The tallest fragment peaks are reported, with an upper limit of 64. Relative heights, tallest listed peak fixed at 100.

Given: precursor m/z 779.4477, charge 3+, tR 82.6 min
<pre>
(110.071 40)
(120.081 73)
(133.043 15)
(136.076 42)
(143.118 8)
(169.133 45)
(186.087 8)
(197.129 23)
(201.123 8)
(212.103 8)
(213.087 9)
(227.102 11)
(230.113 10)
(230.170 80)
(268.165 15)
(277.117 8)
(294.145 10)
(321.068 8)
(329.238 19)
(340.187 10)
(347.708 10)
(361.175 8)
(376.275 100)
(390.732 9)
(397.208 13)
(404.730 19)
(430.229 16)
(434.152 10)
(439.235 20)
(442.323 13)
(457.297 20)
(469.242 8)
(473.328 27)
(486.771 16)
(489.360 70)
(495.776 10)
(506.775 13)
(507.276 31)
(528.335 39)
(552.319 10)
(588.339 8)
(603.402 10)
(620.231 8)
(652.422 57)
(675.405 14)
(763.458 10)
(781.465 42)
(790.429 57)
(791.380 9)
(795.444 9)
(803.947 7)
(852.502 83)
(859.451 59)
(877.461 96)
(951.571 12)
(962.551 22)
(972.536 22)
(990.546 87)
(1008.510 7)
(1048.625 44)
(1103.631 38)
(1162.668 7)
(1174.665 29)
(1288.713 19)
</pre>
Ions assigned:
ion	m/z
y1 +K[TMT6plex]	376.275
y2 +L	489.360
y3 +Y	652.422
y4 +E	781.465
y5 +A	852.502
y6 +V	951.571
y7 +P	1048.625
y8 +N	1162.668
b1 +[TMT6plex]-V	329.238
b2 +Q	457.297
b3 +A	528.335
b4 +F	675.405
b5 +D	790.429
b6 +S	877.461
b7 +L	990.546
b8 +L	1103.631
b9 +A	1174.665
b10 +N	1288.713
y4-H2O	763.458
b6-H2O	859.451
b7-H2O	972.536
a7	962.551
int PV-CO	169.133
int AN	186.087
int PV	197.129
int SL	201.123
int NP	212.103
int PVA	268.165
int PVAE	397.208
imm F	120.081
imm Y	136.076
cleaved tag	230.170
Best match: [TMT6plex]-VQAFDSLLANPVAEYLK[TMT6plex]
ID confidence: 99%
Also possible: -
Theoretical neutral mass: 2335.3193 Da | Mass error: +0.8 ppm | Share of listed intensity explained: 76% | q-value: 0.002 | Source protein: Adenylyl cyclase-associated protein 1 (Cap1, P40124) | Location: 43-59 | Precursor neutral mass: 2335.321 Da | Peptide ends: one end was not made by the enzyme

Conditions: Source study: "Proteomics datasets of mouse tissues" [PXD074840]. Species of origin: Mus musculus. Cleaved with trypsin. How were the spectra acquired? On Orbitrap Exploris 240, using HCD.